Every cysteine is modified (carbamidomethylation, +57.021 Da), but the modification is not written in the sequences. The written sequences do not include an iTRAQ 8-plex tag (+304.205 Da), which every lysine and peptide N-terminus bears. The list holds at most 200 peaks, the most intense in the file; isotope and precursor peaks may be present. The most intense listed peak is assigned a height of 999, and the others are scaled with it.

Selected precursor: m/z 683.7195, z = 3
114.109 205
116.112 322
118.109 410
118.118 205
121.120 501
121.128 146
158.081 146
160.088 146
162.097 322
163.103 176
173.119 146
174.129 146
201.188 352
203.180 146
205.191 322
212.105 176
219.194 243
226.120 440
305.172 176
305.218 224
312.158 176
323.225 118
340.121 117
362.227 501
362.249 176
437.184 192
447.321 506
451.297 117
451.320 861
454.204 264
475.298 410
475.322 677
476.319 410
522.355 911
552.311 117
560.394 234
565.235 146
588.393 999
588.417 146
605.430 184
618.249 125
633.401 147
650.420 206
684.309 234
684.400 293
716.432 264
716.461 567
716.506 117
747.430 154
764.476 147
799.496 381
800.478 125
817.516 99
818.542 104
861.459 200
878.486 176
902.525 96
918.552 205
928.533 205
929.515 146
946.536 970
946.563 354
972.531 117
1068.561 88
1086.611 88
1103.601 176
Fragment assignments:
451.320: y1
522.355: y2
650.420: y3
878.486: y5
1103.601: y7
552.311: y7^2+
362.227: b1
475.322: b2
588.393: b3
716.461: b4
817.516: b5
946.563: b6
747.430: y4-NH3
861.459: y5-NH3
799.496: b5-H2O
800.478: b5-NH3
928.533: b6-H2O
929.515: b6-NH3
447.321: a2
918.552: a6
226.120: PQ internal
454.204: PQNN internal
114.109: reporter ion
116.112: reporter ion
118.109: reporter ion
118.118: reporter ion
121.120: reporter ion
ID: GLLQTEPQNNQAK
P(correct): 0.99
Mods: only the fixed ones
Chemical formula: C74[13C]14H149N25[15N]2O28
Bond coverage: 10 of 12
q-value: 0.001
Protein match: Fission, mitochondrial 1 (FIS1, A0ABI7W8W4)
Protein's organism: Felis catus
Order not fixed by the main ion series: P7-Q8

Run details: Species: Felis catus. Sample conditions: time: 7 days post-infection. Digestion: trypsin. Instrument for these spectra: TripleTOF 5600.